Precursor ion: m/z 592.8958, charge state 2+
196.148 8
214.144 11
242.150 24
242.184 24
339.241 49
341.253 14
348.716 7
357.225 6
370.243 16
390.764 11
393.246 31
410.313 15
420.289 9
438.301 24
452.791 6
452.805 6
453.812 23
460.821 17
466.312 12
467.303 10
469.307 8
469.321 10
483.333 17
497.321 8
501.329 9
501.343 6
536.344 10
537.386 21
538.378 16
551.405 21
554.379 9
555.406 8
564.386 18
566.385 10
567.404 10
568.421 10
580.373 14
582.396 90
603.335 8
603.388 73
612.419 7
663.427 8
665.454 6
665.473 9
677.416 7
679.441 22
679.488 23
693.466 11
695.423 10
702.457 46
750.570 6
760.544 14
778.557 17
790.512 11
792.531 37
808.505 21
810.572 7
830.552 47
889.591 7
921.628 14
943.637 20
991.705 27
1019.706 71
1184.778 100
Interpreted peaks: 393.25 (y3); 603.39 (y5); 702.46 (y6); 830.55 (y7); 943.64 (y8); 536.34 (y9^2+); 242.15 (b2); 483.33 (b4); 582.40 (b5); 679.44 (b6); 792.53 (b7); 460.82 (b8^2+); 1019.71 (b9); 564.39 (b5-18); 501.34 (b9-18^2+); 991.71 (a9); 1184.78 (precursor); 339.24 (internal PIK); 341.25 (internal LKV); 370.24 (internal QLK)
Possible identities:
1. LQLKVPIKVF, high
Molecular formula: C59H101N13O12
Matched intensity: 59%
Measured neutral mass: 1183.777 Da
Residues the ladder does not order: none

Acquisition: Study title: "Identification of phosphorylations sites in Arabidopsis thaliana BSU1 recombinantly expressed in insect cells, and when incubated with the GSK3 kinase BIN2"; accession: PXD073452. Organism of origin: Arabidopsis thaliana. Protease: chymotrypsin.